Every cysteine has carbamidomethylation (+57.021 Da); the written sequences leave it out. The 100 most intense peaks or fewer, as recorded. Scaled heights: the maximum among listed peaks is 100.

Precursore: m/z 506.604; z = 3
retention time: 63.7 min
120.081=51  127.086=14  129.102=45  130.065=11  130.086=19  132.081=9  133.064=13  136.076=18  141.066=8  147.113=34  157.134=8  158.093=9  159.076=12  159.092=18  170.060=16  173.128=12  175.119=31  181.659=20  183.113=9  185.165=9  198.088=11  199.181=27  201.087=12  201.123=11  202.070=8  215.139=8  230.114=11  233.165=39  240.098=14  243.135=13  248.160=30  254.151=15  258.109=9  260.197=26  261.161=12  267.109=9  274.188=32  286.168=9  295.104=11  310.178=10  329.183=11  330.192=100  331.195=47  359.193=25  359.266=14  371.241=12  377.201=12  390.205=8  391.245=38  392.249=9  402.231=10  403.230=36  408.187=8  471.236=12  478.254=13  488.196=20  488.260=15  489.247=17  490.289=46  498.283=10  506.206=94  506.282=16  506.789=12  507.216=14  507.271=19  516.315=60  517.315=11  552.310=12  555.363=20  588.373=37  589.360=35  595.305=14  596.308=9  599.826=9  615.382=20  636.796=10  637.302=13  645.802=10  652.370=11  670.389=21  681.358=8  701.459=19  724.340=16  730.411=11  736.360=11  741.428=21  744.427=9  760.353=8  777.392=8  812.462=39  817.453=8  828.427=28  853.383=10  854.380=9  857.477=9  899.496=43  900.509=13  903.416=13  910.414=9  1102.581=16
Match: WTKPSTSDVIEVR
Estimated confidence: fairly confident
Competing matches: -
Calculated monoisotopic mass: 1516.7886 Da
Intensity explained: 14%
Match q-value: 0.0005
Protein: Probable aldehyde dehydrogenase (Rv0223c, I6X8S7)
Position in protein: 17-29
Taxon: Mycobacterium tuberculosis
Residues whose order the peaks leave open: W1-K3, P4-T6
Ion assignments:
175.119 → y1
274.188 → y2
403.230 → y3
516.315 → y4
615.382 → y5
730.411 → y6
817.453 → y7
1102.581 → y10
903.416 → b8
158.093 → y1-NH3
159.092 → imm. W
517.315 → y4 M+1
Likely co-fragmented peptide: TGEEFSWR, charge 2, m/z 506.23; its peaks: b2 159.076, y4 595.305, y5 724.340, y6 853.383, y7 910.414

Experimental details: Sample: Mycobacterium tuberculosis H37Rv. Proteins were cut into peptides with trypsin. The instrument was Orbitrap Eclipse.